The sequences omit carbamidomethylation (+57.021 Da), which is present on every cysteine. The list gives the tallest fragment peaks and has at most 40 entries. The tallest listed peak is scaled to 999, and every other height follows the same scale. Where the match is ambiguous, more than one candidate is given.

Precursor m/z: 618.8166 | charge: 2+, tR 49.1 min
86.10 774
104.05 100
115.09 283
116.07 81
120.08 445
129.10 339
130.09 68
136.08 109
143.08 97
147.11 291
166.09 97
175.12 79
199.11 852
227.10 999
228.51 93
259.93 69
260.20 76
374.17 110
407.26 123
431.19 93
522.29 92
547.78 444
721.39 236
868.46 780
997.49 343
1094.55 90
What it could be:
- AAPEFGAADFLK, probability 99%
Chemical formula: C58H85N13O17 | Monoisotopic mass: 1235.6186 Da | Precursor error: +0.0 ppm | Backbone bonds with an ion: 8 of 11 | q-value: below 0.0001 | Protein match: Biotin synthesis protein bioC (bioC, A0A0H3C6I4) | Residues: 20-31 | Precursor neutral mass: 1235.619 Da | Order not shown by the fragments: G6-A8
Interpreted peaks:
227.10 int. PE
199.11 int. PE-28
868.46 y8
86.10 L/I immonium
120.08 F immonium
547.78 y10^2+
997.49 y9
129.10 y1-18
147.11 y1
115.09 a2
721.39 y7
407.26 y3
374.17 int. PEF
143.08 b2
431.19 int. PEFG
522.29 y4
1094.55 y10
260.20 y2
130.09 y1-17

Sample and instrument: The biological material was derived from Caulobacter vibrioides. Experimental condition: strain: NA1000 derivative; material: cells; extract: anti-FLAG co-immunoprecipitation after formaldehyde crosslinking. Proteins were proteolysed with trypsin. For these measurements the instrument was Q Exactive Plus and fragmentation was done by HCD.